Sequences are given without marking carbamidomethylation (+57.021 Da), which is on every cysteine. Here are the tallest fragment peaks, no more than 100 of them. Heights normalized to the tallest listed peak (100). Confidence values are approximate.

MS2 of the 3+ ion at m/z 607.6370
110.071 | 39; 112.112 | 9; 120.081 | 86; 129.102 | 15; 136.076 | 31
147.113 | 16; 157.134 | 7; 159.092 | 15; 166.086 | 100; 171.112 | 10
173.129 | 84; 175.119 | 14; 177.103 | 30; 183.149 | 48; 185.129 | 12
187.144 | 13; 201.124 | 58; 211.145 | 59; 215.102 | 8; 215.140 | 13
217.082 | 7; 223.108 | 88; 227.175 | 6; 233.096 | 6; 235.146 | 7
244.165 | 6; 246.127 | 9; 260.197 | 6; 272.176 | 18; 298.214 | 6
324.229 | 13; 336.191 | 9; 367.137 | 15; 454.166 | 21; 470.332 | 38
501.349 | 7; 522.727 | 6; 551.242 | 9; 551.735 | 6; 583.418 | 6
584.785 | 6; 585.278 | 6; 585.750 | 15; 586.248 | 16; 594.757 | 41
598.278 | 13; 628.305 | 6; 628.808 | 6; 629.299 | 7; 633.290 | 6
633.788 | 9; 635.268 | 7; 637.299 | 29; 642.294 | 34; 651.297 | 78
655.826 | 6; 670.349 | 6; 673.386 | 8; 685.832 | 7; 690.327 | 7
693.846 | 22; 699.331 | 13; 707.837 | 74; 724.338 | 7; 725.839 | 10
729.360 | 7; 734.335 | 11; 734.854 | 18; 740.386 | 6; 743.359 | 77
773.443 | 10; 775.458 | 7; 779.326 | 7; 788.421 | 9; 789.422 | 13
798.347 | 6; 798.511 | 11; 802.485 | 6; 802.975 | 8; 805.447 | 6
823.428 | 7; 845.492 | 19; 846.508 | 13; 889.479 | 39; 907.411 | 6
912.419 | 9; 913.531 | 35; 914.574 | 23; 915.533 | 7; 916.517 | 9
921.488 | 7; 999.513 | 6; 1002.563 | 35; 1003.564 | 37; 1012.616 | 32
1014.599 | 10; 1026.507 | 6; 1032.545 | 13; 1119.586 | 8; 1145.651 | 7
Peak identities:
mz,ion
166.09,y1+ +F
223.11,y2+ +G
336.19,y3+ +L
367.14,b3+ +DNH
454.17,b4+ +S
779.33,b7+ +PEV
522.73,b9++ +QH
551.24,b10++ +G
594.76,b11++ +S
651.30,b12++ +L
707.84,b13++ +L
743.36,b14++ +A
585.75,b11-H2O++
586.25,b11-NH3++
642.29,b12-H2O++
699.33,b13-NH3++
734.85,b14-NH3++
298.21,int(LLA)
110.07,imm H
120.08,imm F
Likeliest peptide: DNHSPEVQHGSLLALGF (0.99)
Monoisotopic mass: 1819.8853 Da
Bond coverage: 11 of 16
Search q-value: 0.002
From protein: Proteasome adapter and scaffold protein ECM29 (Ecpas, Q6PDI5)
Order not shown by the fragments: D1-H3, P5-V7, Q8-H9

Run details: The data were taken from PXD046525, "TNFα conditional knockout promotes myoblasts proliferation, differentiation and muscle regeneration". The sample material stems from Mus musculus. Sample details: material: primary myoblasts; genotype: floxed control (Tnf flox); time: 2 days differentiation; extract: cytoplasmic protein fraction. The peptides come from proteins digested with trypsin. MS2 spectra: HCD, acquired on Orbitrap Exploris 480.